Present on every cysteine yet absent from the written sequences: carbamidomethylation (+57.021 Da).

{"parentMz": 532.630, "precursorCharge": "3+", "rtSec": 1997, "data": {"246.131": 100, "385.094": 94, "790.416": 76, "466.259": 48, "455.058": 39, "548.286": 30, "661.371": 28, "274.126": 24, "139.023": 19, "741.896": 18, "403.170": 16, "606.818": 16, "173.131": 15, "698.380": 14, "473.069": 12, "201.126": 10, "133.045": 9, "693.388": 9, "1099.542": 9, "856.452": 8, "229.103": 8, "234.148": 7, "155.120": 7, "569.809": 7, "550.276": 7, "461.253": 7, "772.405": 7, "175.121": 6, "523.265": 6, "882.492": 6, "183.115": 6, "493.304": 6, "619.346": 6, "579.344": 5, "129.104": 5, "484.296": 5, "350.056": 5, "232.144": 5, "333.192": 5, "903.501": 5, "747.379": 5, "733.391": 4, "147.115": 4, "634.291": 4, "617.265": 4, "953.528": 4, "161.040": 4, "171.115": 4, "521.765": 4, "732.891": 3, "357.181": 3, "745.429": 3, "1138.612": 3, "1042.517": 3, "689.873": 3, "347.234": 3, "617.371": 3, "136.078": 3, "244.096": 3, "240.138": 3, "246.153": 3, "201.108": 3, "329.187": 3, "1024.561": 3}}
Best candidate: LSGTVNAAHQAAQLSK
ID confidence: 99%
Other contenders: none found
Explained intensity: 17% | Cleavages seen: 12 of 15 | From protein: DegV family protein (RAK27_17805, A0AAW9K8J9) | Position in protein: 93-108 | Taxon: Carnobacterium maltaromaticum
Fragment assignments: 741.896: y15++ | 173.131: a2 | 698.380: y14++ | 201.126: b2 | 234.148: y2 | 569.809: y11++ | 882.492: y8 | 183.115: b2-H2O | 619.346: y12++ | 129.104: y1-H2O | 733.391: y15-H2O++ M+1 | 147.115: y1 | 953.528: y9 | 732.891: y15-H2O++ | 745.429: y7 | 1138.612: y11 | 689.873: y14-NH3++ | 347.234: y3 | 617.371: y6 | 240.138: b3-H2O | 1024.561: y10

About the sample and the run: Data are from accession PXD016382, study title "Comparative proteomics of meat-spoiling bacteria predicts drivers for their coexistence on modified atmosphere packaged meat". Experimental condition: material: bacterial cells; medium: meat simulation medium; time: exponential growth phase. Protease: trypsin. Note that the data were acquired on Q Exactive HF-X with HCD fragmentation.